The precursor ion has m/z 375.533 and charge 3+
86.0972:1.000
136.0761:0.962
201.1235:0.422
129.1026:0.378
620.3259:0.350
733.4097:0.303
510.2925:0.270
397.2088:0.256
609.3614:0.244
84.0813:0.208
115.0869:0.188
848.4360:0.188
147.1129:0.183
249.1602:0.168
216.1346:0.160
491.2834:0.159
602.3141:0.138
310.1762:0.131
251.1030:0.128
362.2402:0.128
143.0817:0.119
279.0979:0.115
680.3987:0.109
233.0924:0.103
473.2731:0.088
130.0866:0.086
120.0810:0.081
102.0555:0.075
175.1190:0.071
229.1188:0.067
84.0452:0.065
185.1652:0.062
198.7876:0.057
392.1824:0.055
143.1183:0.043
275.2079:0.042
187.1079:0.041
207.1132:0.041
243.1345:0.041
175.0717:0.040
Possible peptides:
1. LYDLEESKK: 99%
Modifications: none; Theoretical neutral mass: 1123.5761 Da; Intensity explained: 75%; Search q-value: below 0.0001; Measured neutral mass: 1123.577 Da; Order not shown by the fragments: L1-Y2
Peak identities:
86.0972:1.000 <imm. L/I>
136.0761:0.962 <imm. Y>
201.1235:0.422 <DL-CO internal>
129.1026:0.378 <y1-H2O>
620.3259:0.350 <y5>
733.4097:0.303 <y6>
510.2925:0.270 <?>
397.2088:0.256 <?>
609.3614:0.244 <?>
84.0813:0.208 <imm. K-NH3>
115.0869:0.188 <?>
848.4360:0.188 <y7>
147.1129:0.183 <y1>
249.1602:0.168 <a2>
216.1346:0.160 <SK internal>
491.2834:0.159 <y4>
602.3141:0.138 <y5-H2O>
310.1762:0.131 <?>
251.1030:0.128 <YD-CO internal>
362.2402:0.128 <y3>
143.0817:0.119 <?>
279.0979:0.115 <YD internal>
680.3987:0.109 <?>
233.0924:0.103 <?>
473.2731:0.088 <y4-H2O>
130.0866:0.086 <y1-NH3>
120.0810:0.081 <?>
102.0555:0.075 <imm. E>
175.1190:0.071 <?>
229.1188:0.067 <DL internal>
84.0452:0.065 <imm. E-H2O>
185.1652:0.062 <?>
198.7876:0.057 <?>
392.1824:0.055 <b3>
143.1183:0.043 <?>
275.2079:0.042 <y2>
187.1079:0.041 <?>
207.1132:0.041 <?>
243.1345:0.041 <LE internal>
175.0717:0.040 <?>

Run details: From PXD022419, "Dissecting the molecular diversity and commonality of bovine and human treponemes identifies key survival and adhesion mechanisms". Recorded for this sample: organism: Treponema phagedenis; material: cell pellet. Proteolysis was carried out with trypsin. Measured on Q Exactive.